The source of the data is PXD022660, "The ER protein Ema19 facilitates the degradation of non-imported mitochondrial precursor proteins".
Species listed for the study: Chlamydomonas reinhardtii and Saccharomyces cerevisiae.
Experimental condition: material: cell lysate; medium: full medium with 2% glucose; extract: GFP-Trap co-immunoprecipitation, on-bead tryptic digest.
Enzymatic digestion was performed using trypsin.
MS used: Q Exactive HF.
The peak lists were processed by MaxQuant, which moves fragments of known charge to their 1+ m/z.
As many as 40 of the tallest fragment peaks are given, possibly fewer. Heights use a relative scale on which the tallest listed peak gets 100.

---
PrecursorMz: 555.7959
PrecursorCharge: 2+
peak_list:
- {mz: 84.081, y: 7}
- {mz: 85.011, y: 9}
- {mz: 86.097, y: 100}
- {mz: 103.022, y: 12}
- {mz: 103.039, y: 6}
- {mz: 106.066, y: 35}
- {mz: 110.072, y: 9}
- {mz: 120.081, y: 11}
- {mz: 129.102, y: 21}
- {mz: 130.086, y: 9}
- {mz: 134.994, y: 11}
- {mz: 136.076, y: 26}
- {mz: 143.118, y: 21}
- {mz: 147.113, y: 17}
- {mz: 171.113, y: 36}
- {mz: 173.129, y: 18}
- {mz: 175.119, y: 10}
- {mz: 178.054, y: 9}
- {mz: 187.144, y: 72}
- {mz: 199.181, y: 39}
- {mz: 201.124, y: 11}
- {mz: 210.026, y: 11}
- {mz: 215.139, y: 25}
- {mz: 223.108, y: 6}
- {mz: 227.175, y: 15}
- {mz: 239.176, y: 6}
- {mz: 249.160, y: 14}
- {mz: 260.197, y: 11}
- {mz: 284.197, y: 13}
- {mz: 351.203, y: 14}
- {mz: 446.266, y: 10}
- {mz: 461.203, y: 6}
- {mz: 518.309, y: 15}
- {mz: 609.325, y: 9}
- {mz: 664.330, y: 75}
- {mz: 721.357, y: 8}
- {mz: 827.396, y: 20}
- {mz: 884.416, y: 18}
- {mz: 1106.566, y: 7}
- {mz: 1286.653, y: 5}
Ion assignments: imm K-17 (84.081) | imm L/I (86.097) | imm F (120.081) | y1-18 (129.102) | y1-17 (130.086) | imm Y (136.076) | a2 (143.118) | y1 (147.113) | b2 (171.113) | b3 (284.197) | y3 (351.203) | internal-PSEF (461.203) | y6 (664.330) | y7 (827.396)
Likeliest peptide: VAIYPSEFGK (almost certain, 99%)
Modified residues: none
Molecular formula: C53H79N11O15
Precursor error: +1.4 ppm
Matched intensity: 48%
Backbone bonds with an ion: 5 of 9
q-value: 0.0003
Organism: Saccharomyces cerevisiae
Order not shown by the fragments: V1-A2, P5-E7, F8-G9